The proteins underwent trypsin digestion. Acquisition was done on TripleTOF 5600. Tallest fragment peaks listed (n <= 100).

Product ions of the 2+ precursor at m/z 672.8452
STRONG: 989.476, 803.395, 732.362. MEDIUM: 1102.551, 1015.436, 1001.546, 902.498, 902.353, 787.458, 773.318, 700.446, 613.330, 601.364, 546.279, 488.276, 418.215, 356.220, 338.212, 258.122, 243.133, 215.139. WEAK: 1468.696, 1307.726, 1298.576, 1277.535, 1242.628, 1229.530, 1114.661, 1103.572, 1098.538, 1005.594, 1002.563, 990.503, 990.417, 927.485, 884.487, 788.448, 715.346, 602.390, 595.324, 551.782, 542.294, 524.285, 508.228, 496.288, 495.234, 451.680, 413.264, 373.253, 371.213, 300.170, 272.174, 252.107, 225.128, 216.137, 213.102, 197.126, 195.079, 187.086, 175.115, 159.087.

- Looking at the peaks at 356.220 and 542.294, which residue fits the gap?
  Gap of 186.074 observed, consistent with residue mass 186.079 for tryptophan (W).

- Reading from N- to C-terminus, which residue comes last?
  Arginine, symbol R.

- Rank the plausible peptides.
  #1 ELLWAWQGWR: high, 99%

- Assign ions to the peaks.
  215.139 = a2, 225.128 = b2-H2O, 243.133 = b2, 258.122 = WA internal, 272.174 = LW-CO internal, 300.170 = LW internal, 338.212 = b3-H2O, 356.220 = b3, 418.215 = y3, 495.234 = y7^2, 524.285 = b4-H2O, 542.294 = b4, 546.279 = y4, 551.782 = y8^2, 595.324 = b5-H2O, 613.330 = b5, 732.362 = y5, 803.395 = y6, 927.485 = b7, 989.476 = y7, 1102.551 = y8